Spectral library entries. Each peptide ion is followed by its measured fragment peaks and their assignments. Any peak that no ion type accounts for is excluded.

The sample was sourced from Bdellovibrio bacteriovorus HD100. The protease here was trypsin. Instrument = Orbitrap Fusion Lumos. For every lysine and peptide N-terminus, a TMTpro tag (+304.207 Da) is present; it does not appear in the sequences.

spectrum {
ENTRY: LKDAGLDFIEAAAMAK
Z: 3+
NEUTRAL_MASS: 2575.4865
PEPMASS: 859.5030
MZ  height  Ion
305.215  0.07  cleaved tag
418.298  0.08  b1
425.804  0.04  b2++
451.320  0.33  y1
483.317  0.28  b3++
518.835  0.05  b4++
522.357  0.49  y2
547.347  0.08  b5++
603.889  0.11  b6++
653.397  0.40  y3
661.402  1.00  b7++
724.434  0.39  y4
734.935  0.63  b8++
791.477  0.28  b9++
791.978  0.30  b9++ isotope
795.471  0.28  y5
855.998  0.50  b10++
866.508  0.19  y6
891.517  0.39  b11++
927.035  0.21  b12++
927.538  0.30  b12++ isotope
962.557  0.07  b13++
963.055  0.13  b13++ isotope
965.627  0.06  b3
977.540  0.03  y7-H2O
995.549  0.21  y7
1108.629  0.05  y8
1255.705  0.04  y9
1256.707  0.04  y9 isotope
1321.798  0.06  b7
1611.861  0.02  y13
1612.859  0.02  y13 isotope
}
Reliability: almost certain